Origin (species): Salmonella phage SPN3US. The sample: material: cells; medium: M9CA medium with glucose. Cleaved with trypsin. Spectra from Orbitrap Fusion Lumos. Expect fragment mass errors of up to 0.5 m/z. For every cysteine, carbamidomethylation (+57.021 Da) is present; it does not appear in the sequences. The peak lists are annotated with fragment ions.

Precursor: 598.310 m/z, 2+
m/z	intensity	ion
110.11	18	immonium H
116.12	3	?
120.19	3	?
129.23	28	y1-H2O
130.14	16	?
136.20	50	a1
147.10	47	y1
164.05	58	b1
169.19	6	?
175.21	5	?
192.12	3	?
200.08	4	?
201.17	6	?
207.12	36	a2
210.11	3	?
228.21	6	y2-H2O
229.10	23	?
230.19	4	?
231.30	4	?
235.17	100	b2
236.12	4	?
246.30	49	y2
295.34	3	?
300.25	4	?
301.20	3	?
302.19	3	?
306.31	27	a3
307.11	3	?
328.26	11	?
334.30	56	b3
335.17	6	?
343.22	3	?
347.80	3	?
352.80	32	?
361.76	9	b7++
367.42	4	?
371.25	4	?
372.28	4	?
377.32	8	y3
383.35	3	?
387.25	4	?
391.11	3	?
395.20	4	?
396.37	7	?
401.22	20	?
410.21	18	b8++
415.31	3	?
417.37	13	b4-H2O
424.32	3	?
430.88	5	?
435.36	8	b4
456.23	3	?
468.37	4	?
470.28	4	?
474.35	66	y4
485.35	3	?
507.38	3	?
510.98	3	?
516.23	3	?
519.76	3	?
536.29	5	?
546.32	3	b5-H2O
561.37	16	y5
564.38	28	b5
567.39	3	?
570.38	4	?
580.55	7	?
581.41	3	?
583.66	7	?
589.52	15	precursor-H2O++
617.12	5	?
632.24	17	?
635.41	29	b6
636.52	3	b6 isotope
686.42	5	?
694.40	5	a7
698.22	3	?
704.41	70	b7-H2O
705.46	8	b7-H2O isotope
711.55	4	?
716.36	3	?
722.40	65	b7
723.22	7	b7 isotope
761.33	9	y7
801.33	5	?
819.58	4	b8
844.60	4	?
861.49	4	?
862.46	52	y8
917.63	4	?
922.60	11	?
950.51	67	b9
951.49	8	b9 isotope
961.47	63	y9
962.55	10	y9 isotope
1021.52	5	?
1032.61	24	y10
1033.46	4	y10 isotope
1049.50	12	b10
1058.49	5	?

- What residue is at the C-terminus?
  Lysine (K).

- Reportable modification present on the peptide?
  Yes, it bears an acetaldehyde adduct on the N-terminus.

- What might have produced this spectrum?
  - (+26)-HAVTEASPMVK, 85%